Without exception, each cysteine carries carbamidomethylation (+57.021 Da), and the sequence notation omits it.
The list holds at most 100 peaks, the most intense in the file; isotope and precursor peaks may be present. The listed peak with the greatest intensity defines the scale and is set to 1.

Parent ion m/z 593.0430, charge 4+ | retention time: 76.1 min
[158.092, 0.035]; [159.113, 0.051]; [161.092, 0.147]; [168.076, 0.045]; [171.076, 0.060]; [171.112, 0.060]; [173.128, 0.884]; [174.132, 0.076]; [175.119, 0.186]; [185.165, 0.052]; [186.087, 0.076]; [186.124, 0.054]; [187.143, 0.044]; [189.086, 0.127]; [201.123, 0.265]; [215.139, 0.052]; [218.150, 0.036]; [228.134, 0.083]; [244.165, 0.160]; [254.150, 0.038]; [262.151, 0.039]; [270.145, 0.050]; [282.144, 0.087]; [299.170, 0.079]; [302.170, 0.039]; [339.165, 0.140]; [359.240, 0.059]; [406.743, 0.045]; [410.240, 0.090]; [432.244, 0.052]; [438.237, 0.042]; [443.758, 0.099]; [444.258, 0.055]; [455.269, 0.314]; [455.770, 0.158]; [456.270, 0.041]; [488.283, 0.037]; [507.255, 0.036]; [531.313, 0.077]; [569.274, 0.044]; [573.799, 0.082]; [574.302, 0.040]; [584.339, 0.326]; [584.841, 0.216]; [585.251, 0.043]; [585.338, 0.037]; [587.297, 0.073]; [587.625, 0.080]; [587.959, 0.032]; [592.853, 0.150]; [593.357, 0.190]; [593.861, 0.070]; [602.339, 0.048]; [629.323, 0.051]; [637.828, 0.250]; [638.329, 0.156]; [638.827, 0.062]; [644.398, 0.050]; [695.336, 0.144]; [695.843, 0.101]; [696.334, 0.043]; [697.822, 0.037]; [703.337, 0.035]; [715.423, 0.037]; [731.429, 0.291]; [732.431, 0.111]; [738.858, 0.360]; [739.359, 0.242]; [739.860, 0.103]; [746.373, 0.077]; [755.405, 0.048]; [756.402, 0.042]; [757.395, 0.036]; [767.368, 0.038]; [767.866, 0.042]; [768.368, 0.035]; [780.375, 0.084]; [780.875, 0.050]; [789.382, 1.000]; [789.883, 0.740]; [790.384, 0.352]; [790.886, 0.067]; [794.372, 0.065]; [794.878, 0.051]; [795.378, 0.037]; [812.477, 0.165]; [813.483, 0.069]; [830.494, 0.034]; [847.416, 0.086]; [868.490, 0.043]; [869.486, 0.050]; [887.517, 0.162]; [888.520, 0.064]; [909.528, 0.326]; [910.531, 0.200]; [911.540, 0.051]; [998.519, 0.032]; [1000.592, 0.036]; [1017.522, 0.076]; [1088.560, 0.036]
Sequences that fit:
- TSVTSCHVCENGKPPLWQIR [fairly high]
Elemental formula: C101H161N31O31S2 | Share of listed intensity explained: 21% | Bonds covered: 6 of 19 | From protein: LPS-assembly protein LptD (lptD, Q5LQN3) | Location: 146-165 | Organism: Ruegeria pomeroyi | Measured neutral mass: 2368.143 Da | Residues whose order the peaks leave open: T1-S2, V3-K13, W17-I19
Annotated peaks:
mz,ion
158.092,y1-NH3
161.092,a2
171.076,b2-H2O
175.119,y1
189.086,b2
270.145,b3-H2O
406.743,y6^2
455.269,y7^2
455.770,y7^2 iso1
456.270,y7^2 iso2
602.339,y4
715.423,y5
790.384,prec^3
812.477,y6
813.483,y6 iso1
909.528,y7
910.531,y7 iso1
911.540,y7 iso2
Probable co-eluting peptide: QGLGVSIVSTPK (2+, m/z 593.34): b2 186.087, y2 244.165, b3 299.170, y4 432.244, y5 531.313, y6 644.398, y7 731.429, y8 830.494, y9 887.517

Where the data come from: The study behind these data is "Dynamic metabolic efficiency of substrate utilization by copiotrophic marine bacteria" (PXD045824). Species in the dataset: Alteromonas macleodii and Ruegeria pomeroyi DSS-3. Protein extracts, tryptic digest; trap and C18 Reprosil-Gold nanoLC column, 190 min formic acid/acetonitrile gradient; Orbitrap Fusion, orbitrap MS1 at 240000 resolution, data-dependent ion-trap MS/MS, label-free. Enzyme: trypsin. Source instrument: Orbitrap Fusion.